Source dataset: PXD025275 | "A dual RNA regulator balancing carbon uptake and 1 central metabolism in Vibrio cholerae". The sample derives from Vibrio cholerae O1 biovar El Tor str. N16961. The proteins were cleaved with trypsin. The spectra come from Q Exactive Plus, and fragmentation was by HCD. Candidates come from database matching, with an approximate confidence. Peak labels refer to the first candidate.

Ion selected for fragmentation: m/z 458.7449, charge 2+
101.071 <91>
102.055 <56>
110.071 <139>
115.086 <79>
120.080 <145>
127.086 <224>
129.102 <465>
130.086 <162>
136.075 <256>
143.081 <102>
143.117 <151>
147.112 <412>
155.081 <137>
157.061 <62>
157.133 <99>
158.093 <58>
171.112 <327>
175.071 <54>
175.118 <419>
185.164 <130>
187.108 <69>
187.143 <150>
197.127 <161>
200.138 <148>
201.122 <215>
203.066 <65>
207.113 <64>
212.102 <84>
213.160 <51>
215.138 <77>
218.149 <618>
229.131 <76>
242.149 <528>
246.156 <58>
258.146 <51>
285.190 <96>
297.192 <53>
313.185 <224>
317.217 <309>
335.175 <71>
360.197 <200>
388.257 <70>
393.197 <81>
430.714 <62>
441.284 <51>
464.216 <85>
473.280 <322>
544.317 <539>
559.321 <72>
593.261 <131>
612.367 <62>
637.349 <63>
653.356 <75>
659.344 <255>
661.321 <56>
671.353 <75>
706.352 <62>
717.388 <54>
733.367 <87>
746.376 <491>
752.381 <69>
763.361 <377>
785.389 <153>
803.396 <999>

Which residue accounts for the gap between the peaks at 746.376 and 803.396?
That is a gap of 57.020, so it matches glycine (G) (residue mass 57.021).

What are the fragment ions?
[(175.12, "y1 +R"), (246.16, "y2 +A"), (360.20, "y3 +N"), (473.28, "y4 +L"), (544.32, "y5 +A"), (659.34, "y6 +D"), (746.38, "y7 +S"), (803.40, "y8 +G"), (171.11, "b2 +LG"), (258.15, "b3 +S"), (158.09, "y1-17"), (229.13, "y2-17"), (785.39, "y8-18"), (393.20, "y8-18^2"), (143.12, "a2")]

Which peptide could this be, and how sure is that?
LGSDALNAR
Chance of being right: 99%

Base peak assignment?
You are looking at y8 at m/z 803.396, which corresponds to the last 8 residues (GSDALNAR), charge 1+.

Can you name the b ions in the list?
b2 and b3.

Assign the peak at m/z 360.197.
What appears at m/z 360.197 is y3, namely the last 3 residues (NAR), charge 1+.

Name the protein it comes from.
Uncharacterized isomerase VC_A0395 (VC_A0395, Q9KMG3), residues 239 to 247.